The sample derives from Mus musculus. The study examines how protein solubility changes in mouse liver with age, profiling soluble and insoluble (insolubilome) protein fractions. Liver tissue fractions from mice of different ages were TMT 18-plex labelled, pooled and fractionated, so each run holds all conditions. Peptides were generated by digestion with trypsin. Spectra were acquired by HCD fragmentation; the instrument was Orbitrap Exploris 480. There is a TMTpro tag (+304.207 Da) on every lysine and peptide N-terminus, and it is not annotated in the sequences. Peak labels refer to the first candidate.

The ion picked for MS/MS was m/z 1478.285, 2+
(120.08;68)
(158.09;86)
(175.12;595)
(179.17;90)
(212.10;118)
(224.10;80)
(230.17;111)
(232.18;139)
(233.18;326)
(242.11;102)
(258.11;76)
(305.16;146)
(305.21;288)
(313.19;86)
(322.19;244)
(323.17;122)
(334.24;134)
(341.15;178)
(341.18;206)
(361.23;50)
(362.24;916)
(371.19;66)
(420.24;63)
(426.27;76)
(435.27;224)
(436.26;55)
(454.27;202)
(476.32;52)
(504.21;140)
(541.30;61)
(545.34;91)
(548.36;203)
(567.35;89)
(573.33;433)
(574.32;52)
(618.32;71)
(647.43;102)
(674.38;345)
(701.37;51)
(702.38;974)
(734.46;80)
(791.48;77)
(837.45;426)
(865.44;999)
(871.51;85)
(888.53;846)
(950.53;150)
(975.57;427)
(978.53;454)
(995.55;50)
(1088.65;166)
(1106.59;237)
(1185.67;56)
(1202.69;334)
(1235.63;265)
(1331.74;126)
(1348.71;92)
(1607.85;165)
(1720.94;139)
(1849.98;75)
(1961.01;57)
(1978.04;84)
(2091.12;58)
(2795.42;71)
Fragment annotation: {"y1": 175.12, "y2": 322.19, "y3": 435.27, "y4": 548.36, "y5": 647.43, "y6": 734.46, "y7": 791.48, "y8": 888.53, "y9": 975.57, "y10": 1088.65, "y11": 1202.69, "y12": 1331.74, "y14": 1607.85, "y15": 1720.94, "y16": 1849.98, "y17": 1978.04, "y18": 2091.12, "b1": 362.24, "b3": 573.33, "b4": 702.38, "b5": 865.44, "b6": 978.53, "b7": 1106.59, "b8": 1235.63, "b9": 1348.71, "y1-NH3": 158.09, "y2-NH3": 305.16, "y8-NH3": 871.51, "y11-NH3": 1185.67, "y17-NH3": 1961.01, "a1": 334.24, "a3": 545.34, "a4": 674.38, "a5": 837.45, "a6": 950.53, "internal PN": 212.10, "internal SPG-H2O": 224.10, "internal SPG": 242.11, "internal QE": 258.11, "internal PNE": 341.15, "internal PGSV": 341.18, "internal IQE": 371.19, "internal PGSVI": 454.27, "internal PNEY": 504.21, "internal PGSVII": 567.35, "imm(F)": 120.08, "whole tag": 305.21}
Putative peptide: GPNEYIQEIEFENLSPGSVIIFR - 0.99
PTMs: only the fixed ones
Explained intensity: 88%
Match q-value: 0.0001
Organism: Mus musculus
Neutral mass: 2954.555 Da
Order not fixed by the main ion series: P2-N3, E10-F11